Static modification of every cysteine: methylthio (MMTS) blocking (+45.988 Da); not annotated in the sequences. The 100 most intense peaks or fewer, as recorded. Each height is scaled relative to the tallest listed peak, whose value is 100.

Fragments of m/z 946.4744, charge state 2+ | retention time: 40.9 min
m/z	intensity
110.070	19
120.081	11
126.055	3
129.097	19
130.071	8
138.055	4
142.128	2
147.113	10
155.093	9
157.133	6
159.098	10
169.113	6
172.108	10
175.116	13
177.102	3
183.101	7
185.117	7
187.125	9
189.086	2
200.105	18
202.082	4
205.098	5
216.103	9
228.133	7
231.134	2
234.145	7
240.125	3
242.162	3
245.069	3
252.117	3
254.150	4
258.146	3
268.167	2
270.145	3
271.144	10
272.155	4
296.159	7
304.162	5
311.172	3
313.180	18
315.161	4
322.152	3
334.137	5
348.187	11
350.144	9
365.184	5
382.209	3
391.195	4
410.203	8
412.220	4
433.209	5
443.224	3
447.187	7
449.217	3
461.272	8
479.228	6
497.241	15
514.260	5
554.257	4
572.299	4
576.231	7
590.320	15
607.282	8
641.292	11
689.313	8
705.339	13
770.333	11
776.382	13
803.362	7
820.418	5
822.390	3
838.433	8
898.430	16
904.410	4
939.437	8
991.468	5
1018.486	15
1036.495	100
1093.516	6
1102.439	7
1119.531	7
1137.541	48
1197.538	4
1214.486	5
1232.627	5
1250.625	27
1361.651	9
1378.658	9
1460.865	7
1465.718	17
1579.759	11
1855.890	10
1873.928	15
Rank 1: QALNSQLTPYADELNSK (prob. 99%)
Modifications: none
Chemical formula: C81H130N22O30
Calculated monoisotopic mass: 1890.9323 Da
Intensity explained: 52%
Bonds covered: 15 of 16
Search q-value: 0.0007
Neutral mass: 1890.934 Da
Peptide ends: one end was not made by the enzyme
Explained peaks: 147.113 -> y1; 172.108 -> a2; 200.105 -> b2; 202.082 -> internal NS; 228.133 -> internal LN; 234.145 -> y2; 296.159 -> b3-NH3; 348.187 -> y3; 410.203 -> b4-NH3; 433.209 -> internal TPYA; 443.224 -> internal LNSQ; 447.187 -> internal PYAD; 461.272 -> y4; 497.241 -> b5-NH3; 514.260 -> b5; 572.299 -> y5-H2O; 576.231 -> internal PYADE; 590.320 -> y5; 689.313 -> internal PYADEL; 705.339 -> y6; 776.382 -> y7; 838.433 -> b8-H2O; 939.437 -> y8; 1018.486 -> y9-H2O; 1036.495 -> y9; 1119.531 -> y10-H2O; 1137.541 -> y10; 1232.627 -> y11-H2O; 1250.625 -> y11; 1361.651 -> y12-NH3; 1465.718 -> y13; 1579.759 -> y14

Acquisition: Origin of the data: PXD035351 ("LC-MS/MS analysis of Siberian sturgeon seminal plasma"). Taxon: Acipenser baerii. Sample details: material: seminal plasma; treatment: LH-RH injection. Enzymatic digestion was performed using trypsin. The mass spectrometer was Orbitrap Exploris 480.